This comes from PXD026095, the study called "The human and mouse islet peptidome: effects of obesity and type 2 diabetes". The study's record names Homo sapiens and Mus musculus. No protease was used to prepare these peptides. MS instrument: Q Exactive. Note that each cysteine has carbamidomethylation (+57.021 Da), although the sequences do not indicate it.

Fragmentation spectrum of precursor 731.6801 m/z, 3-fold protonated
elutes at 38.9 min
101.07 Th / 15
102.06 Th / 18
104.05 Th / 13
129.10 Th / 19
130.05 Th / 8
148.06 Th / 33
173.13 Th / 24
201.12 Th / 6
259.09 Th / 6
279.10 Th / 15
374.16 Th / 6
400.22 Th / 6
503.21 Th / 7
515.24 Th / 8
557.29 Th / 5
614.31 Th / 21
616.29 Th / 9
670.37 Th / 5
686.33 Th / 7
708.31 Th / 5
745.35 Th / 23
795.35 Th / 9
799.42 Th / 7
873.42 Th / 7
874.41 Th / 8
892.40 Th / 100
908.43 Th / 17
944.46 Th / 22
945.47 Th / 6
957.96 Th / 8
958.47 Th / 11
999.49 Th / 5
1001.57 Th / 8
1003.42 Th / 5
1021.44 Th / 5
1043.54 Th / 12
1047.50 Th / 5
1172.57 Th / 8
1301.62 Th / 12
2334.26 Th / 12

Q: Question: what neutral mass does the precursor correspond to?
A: Take the m/z, subtract 1.00728, multiply what remains by 3, and you get 2192.018 Da.

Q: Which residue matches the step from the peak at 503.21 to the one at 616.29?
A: That is a gap of 113.08, so it matches leucine or isoleucine (L/I) (residue mass 113.08).

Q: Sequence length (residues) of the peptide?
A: Peptide length = 20 residues.

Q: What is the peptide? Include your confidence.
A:
1. SSQAELKEAVEEPSSKDVME (99%)

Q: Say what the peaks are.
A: 102.06 -> immonium E; 104.05 -> immonium M; 130.05 -> y1-H2O; 148.06 -> y1; 259.09 -> EE internal; 279.10 -> y2; 374.16 -> b4; 400.22 -> PSSK internal; 503.21 -> b5; 515.24 -> PSSKD internal; 614.31 -> PSSKDV internal; 616.29 -> b6; 708.31 -> y6; 795.35 -> y7; 873.42 -> b8; 892.40 -> y8; 908.43 -> b17 2+; 944.46 -> b9; 957.96 -> b18 2+; 1003.42 -> y9-H2O; 1021.44 -> y9; 1043.54 -> b10; 1172.57 -> b11; 1301.62 -> b12

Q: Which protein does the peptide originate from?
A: Chromogranin-A (CHGA, P10645, Homo sapiens), residues 112 to 131.

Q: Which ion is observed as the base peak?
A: m/z 892.40 is assigned as y8, that is, the last 8 residues (PSSKDVME), charge 1+.

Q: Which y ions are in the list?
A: y1, y2, y6, y7, y8 and y9.